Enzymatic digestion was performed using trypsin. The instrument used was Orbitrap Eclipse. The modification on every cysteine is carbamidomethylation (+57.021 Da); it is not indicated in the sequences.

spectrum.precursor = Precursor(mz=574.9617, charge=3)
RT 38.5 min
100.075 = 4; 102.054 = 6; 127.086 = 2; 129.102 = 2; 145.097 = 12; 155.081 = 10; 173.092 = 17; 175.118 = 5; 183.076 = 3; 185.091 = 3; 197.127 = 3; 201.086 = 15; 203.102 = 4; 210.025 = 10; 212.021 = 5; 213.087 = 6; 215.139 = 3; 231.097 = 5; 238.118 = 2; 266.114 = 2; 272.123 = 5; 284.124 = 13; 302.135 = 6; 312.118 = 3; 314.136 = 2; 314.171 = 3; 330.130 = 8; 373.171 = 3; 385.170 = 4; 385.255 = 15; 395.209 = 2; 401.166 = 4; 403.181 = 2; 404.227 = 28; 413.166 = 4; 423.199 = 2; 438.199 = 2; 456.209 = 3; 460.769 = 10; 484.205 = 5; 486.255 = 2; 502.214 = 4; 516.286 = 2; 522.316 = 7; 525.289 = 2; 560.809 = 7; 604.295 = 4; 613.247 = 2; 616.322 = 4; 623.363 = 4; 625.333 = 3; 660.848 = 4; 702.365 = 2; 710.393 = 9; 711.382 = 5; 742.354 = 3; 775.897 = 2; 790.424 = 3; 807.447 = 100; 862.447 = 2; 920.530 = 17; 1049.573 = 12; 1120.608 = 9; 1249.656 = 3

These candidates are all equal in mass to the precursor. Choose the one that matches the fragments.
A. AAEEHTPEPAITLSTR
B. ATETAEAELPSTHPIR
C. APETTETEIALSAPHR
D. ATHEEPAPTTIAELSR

ATETAEAELPSTHPIR, choice B.

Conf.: 0.99
Fragment assignments: 807.447 y7, 404.227 y7^2+, 920.530 y8, 173.092 b2, 201.086 int AE, 385.255 y3, 284.124 b3-H2O, 145.097 a2, 1049.573 y9, 155.081 b2-H2O, 460.769 y8^2+, 710.393 y6, 1120.608 y10, 330.130 int EAE, 560.809 y10^2+, 522.316 y4, 302.135 b3, 102.054 imm. E, 213.087 int TE-H2O, 272.123 int AEA, 231.097 int TE, 175.118 y1, 660.848 y12^2+, 401.166 int AEAE, 623.363 y5, 385.170 b4-H2O, 203.102 int TE-CO, 616.322 y11-H2O^2+, 373.171 int TAEA, 1249.656 y11, 314.171 int AEL, 790.424 y7-NH3, 312.118 int EAE-H2O, 625.333 y11^2+, 183.076 int AE-H2O, 456.209 b5-H2O, 185.091 int PS, 403.181 b4, 423.199 int PSTH, 516.286 y9-H2O^2+, 775.897 y14^2+, 525.289 y9^2+, 702.365 y13-H2O^2+